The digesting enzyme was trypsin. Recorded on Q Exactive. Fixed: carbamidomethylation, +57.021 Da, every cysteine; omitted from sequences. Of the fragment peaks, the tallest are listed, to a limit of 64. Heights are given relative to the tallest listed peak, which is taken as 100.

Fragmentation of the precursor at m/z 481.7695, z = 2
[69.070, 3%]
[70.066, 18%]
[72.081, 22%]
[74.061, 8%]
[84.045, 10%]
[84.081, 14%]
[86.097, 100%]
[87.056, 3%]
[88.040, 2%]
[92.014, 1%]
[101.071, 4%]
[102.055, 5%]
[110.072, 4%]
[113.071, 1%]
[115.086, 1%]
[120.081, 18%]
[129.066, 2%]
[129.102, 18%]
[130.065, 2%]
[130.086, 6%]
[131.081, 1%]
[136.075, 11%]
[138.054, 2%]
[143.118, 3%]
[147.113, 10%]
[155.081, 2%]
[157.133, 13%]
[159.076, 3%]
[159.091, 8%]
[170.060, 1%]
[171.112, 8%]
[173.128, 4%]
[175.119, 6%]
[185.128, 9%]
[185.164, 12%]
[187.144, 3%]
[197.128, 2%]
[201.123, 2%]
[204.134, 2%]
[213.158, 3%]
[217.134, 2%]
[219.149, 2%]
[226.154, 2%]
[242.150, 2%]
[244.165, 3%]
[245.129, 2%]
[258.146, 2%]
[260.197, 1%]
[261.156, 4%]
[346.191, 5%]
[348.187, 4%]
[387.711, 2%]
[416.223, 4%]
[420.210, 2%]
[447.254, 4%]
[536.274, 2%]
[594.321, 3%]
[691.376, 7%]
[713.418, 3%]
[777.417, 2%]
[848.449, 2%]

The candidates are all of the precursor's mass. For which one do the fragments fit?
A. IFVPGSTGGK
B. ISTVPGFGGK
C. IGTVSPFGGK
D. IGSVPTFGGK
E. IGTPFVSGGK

Option E: IGTPFVSGGK. For the b and y ions, the match counts are 3 for A, 4 for B, 6 for C, 5 for D and 9 for E.

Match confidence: firm
Matched peaks:
* 86.097 = Imm-L/I
* 72.081 = Imm-V
* 70.066 = Imm-P
* 120.081 = Imm-F
* 129.102 = y1-H2O
* 84.081 = Imm-K-NH3
* 147.113 = y1
* 171.112 = b2
* 74.061 = Imm-T
* 691.376 = y7
* 130.086 = y1-NH3
* 346.191 = y7^2
* 348.187 = y4
* 447.254 = y5
* 261.156 = y3
* 416.223 = y9-H2O^2
* 594.321 = y6
* 159.076 = internal GT
* 143.118 = a2
* 244.165 = a3
* 387.711 = y8-H2O^2
* 245.129 = internal PF
* 217.134 = internal PF-CO
* 204.134 = y2
* 131.081 = internal GT-CO